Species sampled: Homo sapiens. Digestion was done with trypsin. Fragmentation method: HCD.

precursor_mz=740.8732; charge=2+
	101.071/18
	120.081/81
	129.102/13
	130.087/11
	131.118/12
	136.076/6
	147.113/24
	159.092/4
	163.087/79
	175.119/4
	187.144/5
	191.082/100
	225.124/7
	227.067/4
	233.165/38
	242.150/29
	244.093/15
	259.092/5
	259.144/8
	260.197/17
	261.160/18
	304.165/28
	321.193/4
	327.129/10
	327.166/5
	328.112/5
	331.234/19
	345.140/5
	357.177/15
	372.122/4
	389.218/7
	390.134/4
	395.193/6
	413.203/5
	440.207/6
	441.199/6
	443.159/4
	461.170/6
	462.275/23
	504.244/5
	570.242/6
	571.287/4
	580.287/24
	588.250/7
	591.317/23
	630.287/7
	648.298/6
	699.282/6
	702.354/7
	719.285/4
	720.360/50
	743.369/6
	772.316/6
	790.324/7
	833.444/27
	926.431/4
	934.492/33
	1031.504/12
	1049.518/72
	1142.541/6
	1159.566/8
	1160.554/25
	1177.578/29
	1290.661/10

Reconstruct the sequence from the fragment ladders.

Taking the precursor at m/z 740.8732 with its charge of 2+, we get a neutral mass of 1479.732 Da.

y ions read from the C-terminal end; the starting point is water plus a proton (19.018):
y1 147.113: +128.095 = K
y2 260.197: +113.084 = L/I
y3 331.234: +71.037 = A
y4 462.275: +131.041 = M
y5 591.317: +129.042 = E
y6 720.360: +129.043 = E
y7 833.444: +113.084 = L/I
y8 934.492: +101.048 = T
y9 1049.518: +115.026 = D
y10 1177.578: +128.060 = Q
y11 1290.661: +113.083 = L/I
Step from the last y ion to MH+: 190.08 = F with the terminal +43.01

Here is the b series, read from the N-terminus and starting from a proton (1.007):
b1 191.082: +190.075 = F with the terminal +43.01
b2 304.165: +113.083 = L/I
b? 648.298: +344.133 = a gap that this step does not resolve

Answer: the peptide is [Carbamyl]-FLQDTIEEMALK, with calculated mass 1479.728 Da. Note that the steps do not separate L from I.

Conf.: almost certain
Fragment assignments:
b1: 191.082
F immonium: 120.081
a1: 163.087
y9: 1049.518
y6: 720.360
y8: 934.492
int. LQ: 242.150
y10: 1177.578
b2: 304.165
y7: 833.444
y10-NH3: 1160.554
y10-H2O++: 580.287
y1: 147.113
y4: 462.275
y5: 591.317
y3: 331.234
Q immonium: 101.071
y2: 260.197
int. QD: 244.093
int. LQD: 357.177
y1-H2O: 129.102
y9-H2O: 1031.504
y1-NH3: 130.087
int. QDT-H2O: 327.129
y11: 1290.661
y10-H2O: 1159.566
b5-H2O: 630.287
y6-H2O: 702.354
b6-H2O: 743.369
b5: 648.298
int. EEMA: 461.170
int. QDT: 345.140
int. EE: 259.092
int. EEM: 390.134
int. EEM-H2O: 372.122